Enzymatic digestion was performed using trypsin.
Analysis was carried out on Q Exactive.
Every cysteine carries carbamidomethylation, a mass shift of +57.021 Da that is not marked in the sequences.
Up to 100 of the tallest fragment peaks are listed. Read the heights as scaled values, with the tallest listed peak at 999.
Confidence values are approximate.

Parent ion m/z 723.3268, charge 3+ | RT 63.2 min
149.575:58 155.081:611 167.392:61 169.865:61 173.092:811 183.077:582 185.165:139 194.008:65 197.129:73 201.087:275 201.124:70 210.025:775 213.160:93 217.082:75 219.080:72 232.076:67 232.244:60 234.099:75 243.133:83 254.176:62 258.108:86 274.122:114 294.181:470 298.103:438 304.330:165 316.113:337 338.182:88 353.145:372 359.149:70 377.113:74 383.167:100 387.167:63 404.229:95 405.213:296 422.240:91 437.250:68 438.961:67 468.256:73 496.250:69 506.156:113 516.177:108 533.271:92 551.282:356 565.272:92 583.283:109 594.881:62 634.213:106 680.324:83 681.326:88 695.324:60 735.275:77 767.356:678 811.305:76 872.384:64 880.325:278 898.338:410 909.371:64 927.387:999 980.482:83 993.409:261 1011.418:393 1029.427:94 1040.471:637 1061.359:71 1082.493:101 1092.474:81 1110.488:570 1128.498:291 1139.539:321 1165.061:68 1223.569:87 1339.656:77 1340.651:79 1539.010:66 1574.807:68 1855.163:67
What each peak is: 294.181 = y2, 422.240 = y3, 551.282 = y4, 680.324 = y5, 767.356 = y6, 927.387 = y7, 1040.471 = y8, 1139.539 = y9, 1339.656 = y11, 201.087 = b2, 316.113 = b3, 1029.427 = b10, 1128.498 = b11, 404.229 = y3-H2O, 405.213 = y3-NH3, 533.271 = y4-H2O, 909.371 = y7-H2O, 183.077 = b2-H2O, 298.103 = b3-H2O, 516.177 = b5-H2O, 811.305 = b8-H2O, 898.338 = b9-H2O, 1110.488 = b11-H2O, 1223.569 = b12-H2O, 173.092 = a2, 185.165 = internal LV-CO, 201.124 = internal SL, 213.160 = internal LV, 217.082 = internal SE, 219.080 = internal MS, 258.108 = internal EQ, 274.122 = internal IC, 338.182 = internal HSL, 377.113 = internal CSE, 383.167 = internal SGTH, 437.250 = internal HSLV, 506.156 = internal CSEE, 1340.651 = y11 13C
Candidate sequences:
1) EADMSGTHSLVICSEEQFK (prob. 99%)
Modifications: only the fixed ones
Molecular formula: C90H142N24O34S2
Calculated monoisotopic mass: 2166.9562 Da
Error: +1.1 ppm
Bond coverage: 11 of 18
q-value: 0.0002
Observed mass: 2166.959 Da